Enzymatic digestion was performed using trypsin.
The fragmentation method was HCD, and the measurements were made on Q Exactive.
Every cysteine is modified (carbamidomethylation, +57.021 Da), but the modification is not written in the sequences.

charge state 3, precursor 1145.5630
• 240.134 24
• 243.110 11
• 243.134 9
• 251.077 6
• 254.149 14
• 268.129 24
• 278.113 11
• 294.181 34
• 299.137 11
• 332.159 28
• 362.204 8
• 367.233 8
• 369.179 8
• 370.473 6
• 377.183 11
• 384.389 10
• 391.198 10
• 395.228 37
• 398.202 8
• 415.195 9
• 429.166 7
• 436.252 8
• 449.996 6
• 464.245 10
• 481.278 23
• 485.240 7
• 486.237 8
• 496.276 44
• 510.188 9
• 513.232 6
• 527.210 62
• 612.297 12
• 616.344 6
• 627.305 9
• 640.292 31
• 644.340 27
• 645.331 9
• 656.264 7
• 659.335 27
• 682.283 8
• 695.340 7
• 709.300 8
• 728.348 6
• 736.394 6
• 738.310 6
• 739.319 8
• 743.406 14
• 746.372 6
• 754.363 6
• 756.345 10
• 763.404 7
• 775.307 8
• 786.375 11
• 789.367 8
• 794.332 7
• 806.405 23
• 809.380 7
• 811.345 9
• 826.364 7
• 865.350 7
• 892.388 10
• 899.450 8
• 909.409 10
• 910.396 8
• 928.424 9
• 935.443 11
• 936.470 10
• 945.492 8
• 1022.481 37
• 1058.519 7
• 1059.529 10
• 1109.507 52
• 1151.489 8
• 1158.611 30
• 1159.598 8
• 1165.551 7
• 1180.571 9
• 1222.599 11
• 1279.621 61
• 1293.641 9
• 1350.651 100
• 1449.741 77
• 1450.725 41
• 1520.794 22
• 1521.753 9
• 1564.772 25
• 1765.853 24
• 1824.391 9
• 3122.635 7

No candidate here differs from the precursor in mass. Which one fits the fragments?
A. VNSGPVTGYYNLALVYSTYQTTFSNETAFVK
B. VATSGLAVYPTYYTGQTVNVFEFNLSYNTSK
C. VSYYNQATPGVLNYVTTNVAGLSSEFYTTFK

The answer is VSYYNQATPGVLNYVTTNVAGLSSEFYTTFK, option C.

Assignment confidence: 99%
Fragment ions: 294.18 = y2+, 395.23 = y3+, 496.28 = y4+, 659.34 = y5+, 806.41 = y6+, 935.44 = y7+, 1022.48 = y8+, 1109.51 = y9+, 1222.60 = y10+, 1279.62 = y11+, 1350.65 = y12+, 1449.74 = y13+, 1765.85 = y16+, 513.23 = b4+, 826.36 = b7+, 1180.57 = b11+, 1293.64 = b12+, 789.37 = y6-NH3+, 332.16 = b3-H2O+, 738.31 = b6-NH3+, 909.41 = b8-H2O+, 910.40 = b8-NH3+, 485.24 = a4+, 243.11 = internal-NQ, 254.15 = internal-PGV, 278.11 = internal-YN, 367.23 = internal-PGVL, 377.18 = internal-NYV, 391.20 = internal-LNY, 398.20 = internal-QATP, 481.28 = internal-PGVLN, 527.21 = internal-SEFY, 644.34 = internal-PGVLNY